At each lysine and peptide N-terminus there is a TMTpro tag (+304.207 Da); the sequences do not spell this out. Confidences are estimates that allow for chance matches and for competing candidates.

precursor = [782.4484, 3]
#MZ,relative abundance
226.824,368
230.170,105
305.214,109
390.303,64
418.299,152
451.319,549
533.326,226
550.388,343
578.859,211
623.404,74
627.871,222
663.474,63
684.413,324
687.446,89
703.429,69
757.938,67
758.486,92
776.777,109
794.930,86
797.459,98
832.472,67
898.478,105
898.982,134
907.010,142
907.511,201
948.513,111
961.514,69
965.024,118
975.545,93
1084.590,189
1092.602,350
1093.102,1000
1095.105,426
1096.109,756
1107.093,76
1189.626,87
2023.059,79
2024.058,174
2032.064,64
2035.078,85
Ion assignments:
451.32,y1
550.39,y2
687.45,y3
758.49,y4
578.86,y7²⁺
907.01,y13²⁺
418.30,b1
533.33,b2
703.43,b4
832.47,b5
961.51,b6
1189.63,b8
898.48,b13²⁺
390.30,a1
776.78,p-NH3³⁺
305.21,intact tag
898.98,b13²⁺ M+1
907.51,y13²⁺ M+1
Interpretation: IDVAEELDRLEAHVK, probability 99%
PTMs: only the fixed ones
Calculated mass: 2344.3248 Da
Share of listed intensity explained: 36%
Bond coverage: 10 of 14
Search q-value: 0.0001
Order not shown by the fragments: V3-A4, L7-D8, R9-E11

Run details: Cleaved with trypsin. Spectra were acquired on Orbitrap Fusion Lumos.